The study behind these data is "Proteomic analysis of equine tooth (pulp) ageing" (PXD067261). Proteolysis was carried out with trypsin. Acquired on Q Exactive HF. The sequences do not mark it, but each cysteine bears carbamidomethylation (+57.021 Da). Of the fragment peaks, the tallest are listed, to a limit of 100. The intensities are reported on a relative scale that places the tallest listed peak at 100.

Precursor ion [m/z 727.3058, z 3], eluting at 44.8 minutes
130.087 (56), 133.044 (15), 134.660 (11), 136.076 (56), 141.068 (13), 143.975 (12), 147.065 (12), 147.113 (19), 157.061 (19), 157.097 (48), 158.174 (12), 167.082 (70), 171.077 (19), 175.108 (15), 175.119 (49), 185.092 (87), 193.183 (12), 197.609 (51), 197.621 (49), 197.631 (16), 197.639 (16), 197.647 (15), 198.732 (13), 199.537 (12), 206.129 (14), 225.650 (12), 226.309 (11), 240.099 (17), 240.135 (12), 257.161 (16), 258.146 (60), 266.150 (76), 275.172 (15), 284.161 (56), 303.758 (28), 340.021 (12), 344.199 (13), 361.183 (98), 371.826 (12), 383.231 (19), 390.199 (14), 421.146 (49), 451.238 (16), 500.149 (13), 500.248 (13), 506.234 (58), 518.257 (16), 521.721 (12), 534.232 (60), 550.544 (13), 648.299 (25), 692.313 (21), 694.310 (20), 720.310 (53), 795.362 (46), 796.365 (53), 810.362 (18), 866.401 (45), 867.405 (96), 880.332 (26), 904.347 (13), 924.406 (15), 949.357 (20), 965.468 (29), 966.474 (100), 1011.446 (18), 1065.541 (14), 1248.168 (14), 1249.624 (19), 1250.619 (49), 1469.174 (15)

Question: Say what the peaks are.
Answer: y(1)-NH3 130.087; C(cam) immonium 133.044; Y immonium 136.076; y(1) 147.113; y(2)-H2O 257.161; y(2)-NH3 258.146; y(2) 275.172; y(3) 390.199; b(4) 421.146; y(4)-H2O 500.248; a(5) 506.234; y(4) 518.257; b(5) 534.232; a(6) 692.313; b(6) 720.310; y(6) 810.362; b(7) 880.332; y(7) 924.406; b(8)-H2O 949.357; y(8) 1011.446

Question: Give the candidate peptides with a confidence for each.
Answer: {"(-17.03)-QDGHLWCSTTSNYEQDQK": "very high"}
Probable second peptide in the scan: TTPSVVAFTADGER (2+), giving y(1) 175.119; y(3) 361.183; y(6) 648.299; y(7) 795.362; y(8) 866.401; y(9) 965.468